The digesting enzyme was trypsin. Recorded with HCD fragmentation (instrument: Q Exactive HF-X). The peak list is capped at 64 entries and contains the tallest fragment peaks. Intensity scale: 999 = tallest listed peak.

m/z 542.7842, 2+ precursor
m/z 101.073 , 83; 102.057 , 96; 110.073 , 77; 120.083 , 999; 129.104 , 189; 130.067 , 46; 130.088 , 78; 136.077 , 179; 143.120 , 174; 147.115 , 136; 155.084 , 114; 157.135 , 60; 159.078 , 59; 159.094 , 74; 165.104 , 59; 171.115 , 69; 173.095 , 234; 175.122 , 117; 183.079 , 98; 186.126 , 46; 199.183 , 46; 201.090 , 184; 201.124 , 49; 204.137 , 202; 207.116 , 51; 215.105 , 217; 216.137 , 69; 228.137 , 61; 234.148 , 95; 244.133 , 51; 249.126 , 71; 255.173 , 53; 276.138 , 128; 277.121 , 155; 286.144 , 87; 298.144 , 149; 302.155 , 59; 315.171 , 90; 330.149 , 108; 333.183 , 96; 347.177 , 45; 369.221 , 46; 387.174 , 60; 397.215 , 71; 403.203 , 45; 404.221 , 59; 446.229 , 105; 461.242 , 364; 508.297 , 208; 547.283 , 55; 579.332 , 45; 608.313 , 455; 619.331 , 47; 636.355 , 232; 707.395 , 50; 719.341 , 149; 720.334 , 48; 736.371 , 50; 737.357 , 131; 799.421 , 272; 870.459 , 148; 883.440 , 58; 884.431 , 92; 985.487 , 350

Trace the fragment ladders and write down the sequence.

The 2+ precursor ion, m/z 542.7842, has neutral mass 1083.554 Da.

For the y series, read from the C-terminus and start from water plus a proton (19.018):
y1 175.122: +156.104 = R
y? 508.297: +333.175 = residues not identified by this step
y? 636.355: +128.058 = Q
y? 799.421: +163.066 = Y
y? 870.459: +71.038 = A
y? 985.487: +115.028 = tentatively D
From the last y ion up to MH+: 99.07 = V

Reading the b ions from the N-terminus, with a proton (1.007) as the start:
b2 215.105: +214.098 = maybe D + V; order not shown
b3 286.144: +71.039 = A

Combined: V(115.028 Da)AYQ(333.175 Da)R. These steps give only the mass of each gap.

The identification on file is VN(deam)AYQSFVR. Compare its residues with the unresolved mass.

N(deam) accounts for the 115.028 gap (calc. 115.027).
SFV accounts for the 333.175 gap (calc. 333.169).
Calculated mass 1083.535 Da; observed 1083.554 Da.

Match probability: 99%
Fragment matches: 175.12 -> y1, 508.30 -> y4, 636.36 -> y5, 799.42 -> y6, 870.46 -> y7, 985.49 -> y8, 215.11 -> b2, 286.14 -> b3, 619.33 -> y5-NH3, 101.07 -> imm. Q, 120.08 -> imm. F, 136.08 -> imm. Y